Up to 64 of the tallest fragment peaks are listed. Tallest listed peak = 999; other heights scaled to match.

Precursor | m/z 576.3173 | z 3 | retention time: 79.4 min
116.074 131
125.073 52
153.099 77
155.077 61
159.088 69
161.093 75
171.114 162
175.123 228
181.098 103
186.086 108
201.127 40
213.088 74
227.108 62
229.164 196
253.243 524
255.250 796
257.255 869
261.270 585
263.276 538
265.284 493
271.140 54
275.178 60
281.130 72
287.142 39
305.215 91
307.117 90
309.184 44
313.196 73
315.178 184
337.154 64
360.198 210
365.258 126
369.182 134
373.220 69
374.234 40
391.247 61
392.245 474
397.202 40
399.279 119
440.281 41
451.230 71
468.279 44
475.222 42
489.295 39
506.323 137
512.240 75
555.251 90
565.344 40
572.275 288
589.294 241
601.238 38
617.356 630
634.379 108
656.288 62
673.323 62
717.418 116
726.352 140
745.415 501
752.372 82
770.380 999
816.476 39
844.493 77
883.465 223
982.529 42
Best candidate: (tmtpro)-SPQQVLPTPDGQR - 99%
Modifications: a TMTpro tag on the N-terminus | Formula: C68[13C]7H124N20[15N]2O24 | Calculated mass: 1725.9334 Da | Precursor mass error: -1.9 ppm | Explained intensity: 35% | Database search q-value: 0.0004 | Neutral mass: 1725.930 Da
Peak identities:
  305.215 cleaved tag
  360.198 y3
  392.245 b1
  475.222 y4
  489.295 b2
  555.251 y5-NH3
  572.275 y5
  617.356 b3
  656.288 y6-NH3
  673.323 y6
  717.418 a4
  745.415 b4
  752.372 y7-H2O
  770.380 y7
  844.493 b5
  883.465 y8
  982.529 y9

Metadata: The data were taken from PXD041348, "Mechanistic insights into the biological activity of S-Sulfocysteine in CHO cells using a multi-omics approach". The sample was obtained from Cricetulus griseus. Digested with trypsin. The mass spectrometer used for acquisition was timsTOF Pro.